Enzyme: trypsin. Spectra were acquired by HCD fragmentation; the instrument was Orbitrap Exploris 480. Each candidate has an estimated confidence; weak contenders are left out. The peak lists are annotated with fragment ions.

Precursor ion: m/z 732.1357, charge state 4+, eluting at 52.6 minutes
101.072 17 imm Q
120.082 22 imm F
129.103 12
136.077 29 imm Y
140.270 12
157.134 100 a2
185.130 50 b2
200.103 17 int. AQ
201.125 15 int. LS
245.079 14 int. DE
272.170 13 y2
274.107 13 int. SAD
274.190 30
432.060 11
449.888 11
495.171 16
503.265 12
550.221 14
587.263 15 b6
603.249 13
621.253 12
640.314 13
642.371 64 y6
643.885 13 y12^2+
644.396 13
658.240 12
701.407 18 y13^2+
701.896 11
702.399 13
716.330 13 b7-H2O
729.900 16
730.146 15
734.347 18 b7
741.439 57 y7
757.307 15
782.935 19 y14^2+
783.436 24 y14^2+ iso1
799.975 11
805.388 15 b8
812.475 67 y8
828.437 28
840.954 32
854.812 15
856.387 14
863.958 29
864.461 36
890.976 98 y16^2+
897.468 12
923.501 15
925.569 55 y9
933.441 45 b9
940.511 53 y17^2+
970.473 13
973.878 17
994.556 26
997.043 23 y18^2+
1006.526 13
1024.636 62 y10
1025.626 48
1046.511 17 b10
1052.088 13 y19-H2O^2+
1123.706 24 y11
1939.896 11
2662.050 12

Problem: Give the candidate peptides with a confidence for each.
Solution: ALSADEFAQIVTDYDYVVLAVGANKPR
Reliability: 99%

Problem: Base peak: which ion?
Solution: It is a2 at m/z 157.134: the first 2 residues (AL), charge 1+, minus CO.

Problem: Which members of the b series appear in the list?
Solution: b2, b6, b7, b8, b9 and b10.

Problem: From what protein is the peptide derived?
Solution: Pyridine nucleotide-disulfide oxidoreductase (C3Y92_19830, A0A4P6HQF6, Solidesulfovibrio carbinolicus), residues 472 to 498.

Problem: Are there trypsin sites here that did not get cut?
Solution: No.